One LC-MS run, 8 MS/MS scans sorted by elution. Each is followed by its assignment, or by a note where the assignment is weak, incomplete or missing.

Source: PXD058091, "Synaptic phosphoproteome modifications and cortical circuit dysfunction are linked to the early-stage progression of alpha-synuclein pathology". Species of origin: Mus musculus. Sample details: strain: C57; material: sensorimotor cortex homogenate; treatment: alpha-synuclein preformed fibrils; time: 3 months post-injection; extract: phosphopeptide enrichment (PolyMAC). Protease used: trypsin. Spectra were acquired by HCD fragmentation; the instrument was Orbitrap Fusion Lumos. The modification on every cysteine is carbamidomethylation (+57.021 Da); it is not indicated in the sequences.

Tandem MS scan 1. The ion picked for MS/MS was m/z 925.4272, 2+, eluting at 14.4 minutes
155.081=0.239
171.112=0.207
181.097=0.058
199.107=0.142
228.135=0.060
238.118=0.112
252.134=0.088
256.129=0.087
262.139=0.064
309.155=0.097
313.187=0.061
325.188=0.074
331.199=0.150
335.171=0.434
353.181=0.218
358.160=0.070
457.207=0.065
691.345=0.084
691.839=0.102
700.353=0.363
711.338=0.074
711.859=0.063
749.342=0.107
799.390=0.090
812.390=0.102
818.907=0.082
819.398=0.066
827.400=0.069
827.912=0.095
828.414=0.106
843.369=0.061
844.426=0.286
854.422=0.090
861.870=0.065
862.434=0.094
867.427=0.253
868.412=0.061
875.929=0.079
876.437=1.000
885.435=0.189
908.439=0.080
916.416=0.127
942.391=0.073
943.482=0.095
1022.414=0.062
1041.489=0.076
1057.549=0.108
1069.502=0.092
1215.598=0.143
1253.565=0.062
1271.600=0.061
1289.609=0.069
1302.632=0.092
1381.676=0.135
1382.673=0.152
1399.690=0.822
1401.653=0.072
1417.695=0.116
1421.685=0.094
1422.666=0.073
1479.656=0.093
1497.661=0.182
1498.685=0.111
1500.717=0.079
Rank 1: PGPTPSGTNVGSSGRS(+79.97)PSK
ID confidence: 85%
Alternatives: PGPTPSGTNVGSS(+79.97)GRSPSK (confidence 10%)
Mods: phosphorylation on S16
Calculated mass: 1848.8367 Da
Share of listed intensity explained: 69%
Protein match: Protein transport protein Sec61 subunit beta (Sec61b, Q9CQS8)
Measured neutral mass: 1848.840 Da
What each peak is for the leading candidate: {"331.199": "y3", "942.391": "y9", "1041.489": "y10", "1497.661": "y15", "749.342": "y15²⁺", "155.081": "b2", "252.134": "b3", "353.181": "b4", "908.439": "b10", "313.187": "y3-H2O", "844.426": "y9-H3PO4", "943.482": "y10-H3PO4", "1057.549": "y11-H3PO4", "1215.598": "y13-H3PO4", "1302.632": "y14-H3PO4", "1399.690": "y15-H3PO4", "1479.656": "y15-H2O", "700.353": "y15-H3PO4²⁺", "1500.717": "y16-H3PO4", "799.390": "y17-H3PO4²⁺", "827.912": "y18-H3PO4²⁺", "335.171": "b4-H2O", "1421.685": "b16-H3PO4", "711.338": "b16-H3PO4²⁺", "843.369": "b18-H2O²⁺", "325.188": "a4", "876.437": "precursor-H3PO4²⁺", "916.416": "precursor-H2O²⁺", "171.112": "internal-PT-CO", "181.097": "internal-PT-H2O", "199.107": "internal-PT", "238.118": "internal-GPT-H2O", "256.129": "internal-GPT", "828.414": "y18-H3PO4²⁺+i"}

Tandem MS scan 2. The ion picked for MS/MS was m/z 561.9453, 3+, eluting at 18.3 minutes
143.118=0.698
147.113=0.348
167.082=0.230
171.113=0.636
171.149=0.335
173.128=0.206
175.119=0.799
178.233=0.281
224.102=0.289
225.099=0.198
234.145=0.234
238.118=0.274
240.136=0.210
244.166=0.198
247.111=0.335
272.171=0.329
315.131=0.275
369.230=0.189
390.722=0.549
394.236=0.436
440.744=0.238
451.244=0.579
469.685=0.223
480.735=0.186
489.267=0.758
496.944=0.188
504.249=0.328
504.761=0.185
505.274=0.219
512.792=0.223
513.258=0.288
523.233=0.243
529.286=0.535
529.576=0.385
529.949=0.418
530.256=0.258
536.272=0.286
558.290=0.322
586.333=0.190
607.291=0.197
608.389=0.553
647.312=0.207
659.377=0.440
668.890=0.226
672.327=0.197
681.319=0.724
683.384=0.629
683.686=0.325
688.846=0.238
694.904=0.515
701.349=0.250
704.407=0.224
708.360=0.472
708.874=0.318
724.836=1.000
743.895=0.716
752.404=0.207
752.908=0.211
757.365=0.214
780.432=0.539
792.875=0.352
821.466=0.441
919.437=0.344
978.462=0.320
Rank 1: VAVVRT(+79.97)PPKS(+79.97)PSASK
ID confidence: 98%
Mods: phosphorylation on T6 and phosphorylation on S10
Calculated mass: 1682.8158 Da
Share of listed intensity explained: 30%
Protein match: Microtubule-associated protein tau (Mapt, P10637)
Measured neutral mass: 1682.814 Da
What each peak is: {"147.113": "y1", "234.145": "y2", "489.267": "y5", "978.462": "y9", "757.365": "y13²⁺", "792.875": "y14²⁺", "171.113": "b2", "558.290": "y6-H3PO4", "440.744": "y9-H3PO4²⁺", "480.735": "y9-H2O²⁺", "743.895": "y14-H3PO4²⁺", "608.389": "b6-H3PO4", "681.319": "b12-H2O²⁺", "143.118": "a2", "529.286": "precursor-H3PO4³⁺"}

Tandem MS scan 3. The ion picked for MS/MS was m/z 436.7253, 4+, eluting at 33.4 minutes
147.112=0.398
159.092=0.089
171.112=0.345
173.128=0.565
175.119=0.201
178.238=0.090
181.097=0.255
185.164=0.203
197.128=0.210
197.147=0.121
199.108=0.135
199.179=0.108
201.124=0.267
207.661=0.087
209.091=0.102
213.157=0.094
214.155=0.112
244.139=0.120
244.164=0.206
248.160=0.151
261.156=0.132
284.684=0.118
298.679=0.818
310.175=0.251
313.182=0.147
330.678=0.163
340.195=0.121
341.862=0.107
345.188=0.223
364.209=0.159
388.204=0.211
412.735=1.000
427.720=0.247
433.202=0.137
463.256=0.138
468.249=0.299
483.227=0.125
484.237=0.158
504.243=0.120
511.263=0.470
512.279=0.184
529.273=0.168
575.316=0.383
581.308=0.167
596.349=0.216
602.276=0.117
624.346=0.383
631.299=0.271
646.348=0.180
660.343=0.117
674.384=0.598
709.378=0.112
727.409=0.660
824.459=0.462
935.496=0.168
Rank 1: SRTPS(+79.97)LPTPPTREPK
ID confidence: 80%
Alternatives: SRT(+79.97)PSLPTPPTREPK (confidence 10%); SRTPSLPT(+79.97)PPTREPK (confidence 10%)
Protein match: Microtubule-associated protein tau (Mapt, P10637)
Measured neutral mass: 1742.872 Da
What each peak is for the leading candidate: {"147.112": "y1", "244.164": "y2", "727.409": "y6", "364.209": "y6²⁺", "824.459": "y7", "412.735": "y7²⁺", "463.256": "y8²⁺", "244.139": "b2", "345.188": "b3", "512.279": "y4-NH3", "511.263": "b5-H3PO4", "624.346": "b6-H3PO4"}

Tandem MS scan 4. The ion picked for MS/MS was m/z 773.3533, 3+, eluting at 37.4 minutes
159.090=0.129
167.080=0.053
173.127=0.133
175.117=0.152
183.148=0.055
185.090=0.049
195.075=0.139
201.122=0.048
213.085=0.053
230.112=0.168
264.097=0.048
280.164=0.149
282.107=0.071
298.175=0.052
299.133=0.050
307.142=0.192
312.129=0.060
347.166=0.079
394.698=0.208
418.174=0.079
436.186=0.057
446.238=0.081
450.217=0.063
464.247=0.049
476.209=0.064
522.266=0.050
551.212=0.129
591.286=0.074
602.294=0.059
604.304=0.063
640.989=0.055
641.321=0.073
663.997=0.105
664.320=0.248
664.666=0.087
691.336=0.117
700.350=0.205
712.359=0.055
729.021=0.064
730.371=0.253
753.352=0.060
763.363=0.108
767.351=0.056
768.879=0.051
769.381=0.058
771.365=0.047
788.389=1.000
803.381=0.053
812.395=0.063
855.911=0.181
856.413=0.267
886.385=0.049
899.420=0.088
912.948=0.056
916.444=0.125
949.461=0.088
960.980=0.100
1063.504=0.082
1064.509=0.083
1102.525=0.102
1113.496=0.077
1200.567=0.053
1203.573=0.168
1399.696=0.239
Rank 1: ETS(+79.97)PISSHPVTWQPSKEGDR
ID confidence: 80%
Alternatives: ET(+79.97)SPISSHPVTWQPSKEGDR (confidence 15%)
Protein match: Regulating synaptic membrane exocytosis protein 1 (Rims1, Q99NE5)
Measured neutral mass: 2317.038 Da
What each peak is for the leading candidate: {"175.117": "y1", "347.166": "y3", "476.209": "y4", "604.304": "y5", "691.336": "y6", "788.389": "y7", "394.698": "y7²⁺", "916.444": "y8", "1102.525": "y9", "1203.573": "y10", "602.294": "y10²⁺", "1399.696": "y12", "700.350": "y12²⁺", "768.879": "y13²⁺", "812.395": "y14²⁺", "855.911": "y15²⁺", "960.980": "y17²⁺", "640.989": "y17³⁺", "771.365": "y7-NH3", "899.420": "y8-NH3", "450.217": "y8-NH3²⁺", "213.085": "b2-H2O", "767.351": "precursor-H2O³⁺", "167.080": "internal-PS-H2O", "173.127": "internal-IS-CO", "185.090": "internal-PS", "201.122": "internal-IS", "280.164": "internal-PIS-H2O", "298.175": "internal-PIS", "312.129": "internal-SSH", "522.266": "internal-PISSH", "159.090": "immonium W", "641.321": "y17³⁺+i", "769.381": "y13²⁺+i", "856.413": "y15²⁺+i"}

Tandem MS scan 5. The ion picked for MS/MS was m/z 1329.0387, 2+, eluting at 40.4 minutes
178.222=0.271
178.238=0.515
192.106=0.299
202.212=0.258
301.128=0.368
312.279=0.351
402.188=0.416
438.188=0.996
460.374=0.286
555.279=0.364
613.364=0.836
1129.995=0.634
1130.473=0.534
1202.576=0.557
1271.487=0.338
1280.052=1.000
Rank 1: YHHVNS(+79.97)YDEDDTTEEEPVEIR
ID confidence: 40%
Alternatives: YHHVNSY(+79.97)DEDDTTEEEPVEIR (confidence 20%)
Measured neutral mass: 2656.063 Da
What each peak is for the leading candidate: {"613.364": "y5", "1202.576": "y10", "301.128": "b2", "438.188": "b3", "1129.995": "y19-H3PO4²⁺", "1280.052": "precursor-H3PO4²⁺"}

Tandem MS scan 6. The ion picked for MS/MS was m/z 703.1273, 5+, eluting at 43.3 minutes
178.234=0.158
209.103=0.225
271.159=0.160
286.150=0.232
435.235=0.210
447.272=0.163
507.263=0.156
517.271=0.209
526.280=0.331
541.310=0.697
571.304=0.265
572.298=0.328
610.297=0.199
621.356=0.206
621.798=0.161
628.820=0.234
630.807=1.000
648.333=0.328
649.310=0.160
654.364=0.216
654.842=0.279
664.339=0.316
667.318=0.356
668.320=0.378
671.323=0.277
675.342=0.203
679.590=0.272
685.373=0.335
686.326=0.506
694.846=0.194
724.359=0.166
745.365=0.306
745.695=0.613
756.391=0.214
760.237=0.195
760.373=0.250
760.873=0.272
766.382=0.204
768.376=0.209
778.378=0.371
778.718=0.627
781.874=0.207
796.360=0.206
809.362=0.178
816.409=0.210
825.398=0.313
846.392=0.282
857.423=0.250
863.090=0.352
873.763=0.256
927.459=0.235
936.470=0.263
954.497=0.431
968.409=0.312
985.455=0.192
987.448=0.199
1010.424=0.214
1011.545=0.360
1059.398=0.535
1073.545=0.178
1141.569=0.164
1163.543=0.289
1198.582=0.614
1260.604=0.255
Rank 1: ERPGS(+79.97)TGEGDLVSLRENDMKPPDNTDSASTKK
ID confidence: 60%
Alternatives: ERPGST(+79.97)GEGDLVSLRENDMKPPDNTDSASTKK (confidence 25%); ERPGSTGEGDLVS(+79.97)LRENDMKPPDNTDSASTKK (confidence 5%)
Protein match: G protein-regulated inducer of neurite outgrowth 1 (Gprin1, Q3UNH4)
Measured neutral mass: 3510.600 Da
What each peak is for the leading candidate: {"621.356": "y6", "1163.543": "y11", "1260.604": "y12", "630.807": "y12²⁺", "694.846": "y13²⁺", "760.373": "y14²⁺", "745.365": "y20³⁺", "778.378": "y21³⁺", "286.150": "b2", "621.798": "y12-H2O²⁺", "610.297": "b6-H3PO4", "667.318": "b7-H3PO4", "796.360": "b8-H3PO4", "968.409": "b10-H3PO4", "809.362": "b15-NH3²⁺", "745.695": "y20³⁺+i", "760.873": "y14²⁺+i", "778.718": "y21³⁺+i"}

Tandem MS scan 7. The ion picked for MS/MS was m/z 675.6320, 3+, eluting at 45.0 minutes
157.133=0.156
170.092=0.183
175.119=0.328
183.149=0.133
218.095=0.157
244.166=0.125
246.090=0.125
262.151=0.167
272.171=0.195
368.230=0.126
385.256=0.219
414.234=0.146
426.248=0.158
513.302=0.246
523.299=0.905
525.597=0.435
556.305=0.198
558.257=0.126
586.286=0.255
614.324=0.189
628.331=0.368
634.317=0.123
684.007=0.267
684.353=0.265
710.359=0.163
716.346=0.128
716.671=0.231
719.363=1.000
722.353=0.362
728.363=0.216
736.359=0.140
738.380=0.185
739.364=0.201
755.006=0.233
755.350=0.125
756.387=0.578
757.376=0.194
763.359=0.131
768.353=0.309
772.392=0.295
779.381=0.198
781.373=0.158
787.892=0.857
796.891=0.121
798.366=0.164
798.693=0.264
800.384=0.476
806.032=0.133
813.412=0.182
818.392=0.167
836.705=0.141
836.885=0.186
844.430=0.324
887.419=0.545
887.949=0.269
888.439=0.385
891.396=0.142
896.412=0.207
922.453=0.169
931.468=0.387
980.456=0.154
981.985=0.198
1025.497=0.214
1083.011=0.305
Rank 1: (+42.01)-ATDDKSS(+79.97)PTLDSANDLPR
ID confidence: 75%
Alternatives: (+42.01)-ATDDKSSPT(+79.97)LDSANDLPR (confidence 10%); (+42.01)-ATDDKS(+79.97)SPTLDSANDLPR (confidence 5%)
Protein match: 1-phosphatidylinositol 3-phosphate 5-kinase (Pikfyve, Q9Z1T6)
Measured neutral mass: 2023.874 Da
What each peak is for the leading candidate: {"175.119": "y1", "272.171": "y2", "385.256": "y3", "614.324": "y5", "772.392": "y7", "887.419": "y8", "368.230": "y3-NH3", "634.317": "y12-H3PO4²⁺"}

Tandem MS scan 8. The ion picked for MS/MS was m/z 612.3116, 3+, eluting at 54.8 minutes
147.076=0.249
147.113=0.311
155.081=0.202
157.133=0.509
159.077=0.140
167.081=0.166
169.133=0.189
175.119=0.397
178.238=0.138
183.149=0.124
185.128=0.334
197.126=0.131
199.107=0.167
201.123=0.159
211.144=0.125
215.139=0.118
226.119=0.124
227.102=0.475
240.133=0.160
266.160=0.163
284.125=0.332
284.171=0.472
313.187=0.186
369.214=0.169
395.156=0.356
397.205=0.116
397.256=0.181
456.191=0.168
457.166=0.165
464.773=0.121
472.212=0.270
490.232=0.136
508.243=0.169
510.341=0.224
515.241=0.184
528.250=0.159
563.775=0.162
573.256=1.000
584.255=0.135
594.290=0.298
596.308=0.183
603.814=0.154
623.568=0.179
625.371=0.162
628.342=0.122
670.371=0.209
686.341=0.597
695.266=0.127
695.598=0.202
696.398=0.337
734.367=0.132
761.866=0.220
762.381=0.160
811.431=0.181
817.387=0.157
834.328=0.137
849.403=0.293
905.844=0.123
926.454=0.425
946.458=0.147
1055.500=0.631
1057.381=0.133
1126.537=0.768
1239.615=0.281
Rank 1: LAQGPELAEDDADLLHK
ID confidence: 99%
Mods: none
Calculated mass: 1833.9109 Da
Share of listed intensity explained: 42%
Protein match: Actin-binding protein WASF1 (Wasf1, Q8R5H6)
Measured neutral mass: 1833.913 Da
What each peak is: {"147.113": "y1", "284.171": "y2", "397.256": "y3", "510.341": "y4", "625.371": "y5", "696.398": "y6", "811.431": "y7", "926.454": "y8", "1055.500": "y9", "528.250": "y9²⁺", "1126.537": "y10", "563.775": "y10²⁺", "1239.615": "y11", "761.866": "y14²⁺", "185.128": "b2", "313.187": "b3", "596.308": "b6", "266.160": "y2-H2O", "817.387": "y15-NH3²⁺", "157.133": "a2", "284.125": "internal-GPE", "397.205": "internal-GPEL"}